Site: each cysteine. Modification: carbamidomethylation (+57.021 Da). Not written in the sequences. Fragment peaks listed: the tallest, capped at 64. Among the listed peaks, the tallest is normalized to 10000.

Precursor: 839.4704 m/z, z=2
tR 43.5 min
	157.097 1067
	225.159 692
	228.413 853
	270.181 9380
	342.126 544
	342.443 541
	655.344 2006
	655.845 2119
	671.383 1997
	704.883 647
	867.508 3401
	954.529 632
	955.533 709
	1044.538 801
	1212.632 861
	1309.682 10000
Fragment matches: 157.097 (b2); 270.181 (b3); 655.344 (y14^2); 655.845 (y14^2 M+1); 671.383 (y7); 704.883 (y15^2); 867.508 (y9); 954.529 (y10); 955.533 (y10 M+1); 1212.632 (y13); 1309.682 (y14)
What it could be: {"GVIVPGNSSPVPALSAGR": "90%"}
Molecular formula: C73H124N22O23
Calculated monoisotopic mass: 1676.9210 Da
Explained intensity: 91%
Cleavages seen: 7 of 17
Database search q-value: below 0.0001
Protein's organism: Caulobacter vibrioides
Neutral mass: 1676.926 Da
Order taken from the database: G1-V2, G6-S8, P10-V11, P12-R18

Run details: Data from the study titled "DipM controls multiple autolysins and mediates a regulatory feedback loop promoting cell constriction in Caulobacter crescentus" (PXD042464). Sample origin: Caulobacter vibrioides. Recorded for this sample: strain: NA1000 derivative; material: cells; extract: anti-FLAG co-immunoprecipitation after formaldehyde crosslinking. Cleavage enzyme: trypsin. MS/MS on Q Exactive Plus, fragmentation by HCD.